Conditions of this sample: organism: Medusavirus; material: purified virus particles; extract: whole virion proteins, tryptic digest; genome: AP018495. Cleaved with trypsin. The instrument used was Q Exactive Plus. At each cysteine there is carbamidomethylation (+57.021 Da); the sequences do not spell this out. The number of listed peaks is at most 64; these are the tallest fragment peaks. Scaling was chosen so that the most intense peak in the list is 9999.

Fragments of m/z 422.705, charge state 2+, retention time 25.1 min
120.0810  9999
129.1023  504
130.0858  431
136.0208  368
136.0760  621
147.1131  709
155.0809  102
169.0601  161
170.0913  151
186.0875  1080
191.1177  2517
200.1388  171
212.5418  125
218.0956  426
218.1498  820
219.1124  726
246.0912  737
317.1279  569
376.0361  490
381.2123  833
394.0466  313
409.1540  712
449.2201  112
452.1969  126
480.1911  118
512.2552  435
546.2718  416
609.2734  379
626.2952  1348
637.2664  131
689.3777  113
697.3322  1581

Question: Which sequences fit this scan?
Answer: FANMYAK
Confidence: 99%
Could also be: none

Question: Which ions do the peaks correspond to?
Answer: 120.0810 [immonium F] | 129.1023 [y1-18] | 130.0858 [y1-17] | 136.0760 [immonium Y] | 147.1131 [y1] | 186.0875 [AN internal] | 191.1177 [a2] | 200.1388 [y2-18] | 218.0956 [NM-28 internal] | 218.1498 [y2] | 219.1124 [b2] | 246.0912 [NM internal] | 317.1279 [ANM internal] | 381.2123 [y3] | 409.1540 [NMY internal] | 480.1911 [ANMY internal] | 512.2552 [y4] | 609.2734 [y5-17] | 626.2952 [y5] | 697.3322 [y6]

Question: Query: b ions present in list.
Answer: b2.

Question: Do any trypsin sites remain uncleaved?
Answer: Zero.

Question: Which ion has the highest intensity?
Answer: The ion at m/z 120.0810 is immonium F, corresponding to the immonium ion of phenylalanine.

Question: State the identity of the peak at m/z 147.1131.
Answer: The signal at m/z 147.1131 is annotated y1: the last residue (K), charge 1+.